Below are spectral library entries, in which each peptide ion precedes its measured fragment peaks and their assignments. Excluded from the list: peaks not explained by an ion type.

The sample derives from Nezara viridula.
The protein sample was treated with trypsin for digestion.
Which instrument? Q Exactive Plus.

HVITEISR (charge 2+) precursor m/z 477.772
72.081 35 V immonium
74.061 180 T immonium
84.045 125 E-18 immonium
86.097 371 L/I immonium
102.055 36 E immonium
110.071 854 H immonium
173.128 39 internal-IS-28
175.119 94 y1
201.123 30 internal-IS
209.139 907 a2
237.134 657 b2
245.124 32 y2-17
332.208 132 b3-18
350.218 52 b3
375.234 81 y3
504.278 39 y4
605.324 233 y5
700.398 39 y6-18
718.408 999 y6
817.476 311 y7
Match probability: 99%

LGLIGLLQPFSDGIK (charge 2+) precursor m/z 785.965
171.113 87 b2
242.149 58 internal-LQ
284.197 756 b3
317.219 48 y3
341.219 178 internal-GLIG
369.285 242 a4
397.280 82 b4
426.309 79 a5
454.303 275 b5
539.392 82 a6
567.385 155 b6
763.398 999 y7
873.446 96 y8-18
874.431 291 y8-17
891.457 219 y8
1004.537 491 y9
1174.648 951 y11
1287.724 94 y12
Match probability: 99%